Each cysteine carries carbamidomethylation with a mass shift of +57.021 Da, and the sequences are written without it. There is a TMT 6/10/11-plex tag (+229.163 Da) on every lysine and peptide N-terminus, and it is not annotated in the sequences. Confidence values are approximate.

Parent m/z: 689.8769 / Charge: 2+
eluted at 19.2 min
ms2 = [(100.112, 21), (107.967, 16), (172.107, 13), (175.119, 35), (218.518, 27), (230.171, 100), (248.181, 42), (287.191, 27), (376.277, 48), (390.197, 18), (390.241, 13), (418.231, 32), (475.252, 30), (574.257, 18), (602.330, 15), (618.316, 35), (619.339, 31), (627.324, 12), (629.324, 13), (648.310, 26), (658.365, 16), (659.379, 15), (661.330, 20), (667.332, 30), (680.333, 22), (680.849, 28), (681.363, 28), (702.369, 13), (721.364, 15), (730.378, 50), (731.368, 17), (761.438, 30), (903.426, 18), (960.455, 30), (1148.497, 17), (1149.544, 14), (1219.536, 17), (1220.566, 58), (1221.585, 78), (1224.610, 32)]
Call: CLDEQQK [highly likely, 90%]
Chemical formula: C52[13C]8H101N13[15N]2O19S; Mass error: +4.7 ppm; Cleavages seen: 3 of 6; Precursor neutral mass: 1377.739 Da; Order taken from the database: L2-D3, E4-Q6
Peak identities:
- 230.171: tag ion
- 376.277: y1
- 390.197: b1
- 618.316: b3
- 681.363: precursor-NH3++
- 761.438: y4

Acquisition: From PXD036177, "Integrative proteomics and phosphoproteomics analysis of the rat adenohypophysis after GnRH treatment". The biological source of the sample is Rattus norvegicus. Sample details: material: adenohypophysis; multiplexed conditions: negative control and GnRH (gonadorelin) treated. Digestion: trypsin. Fragmentation by HCD; spectra measured on Q Exactive HF.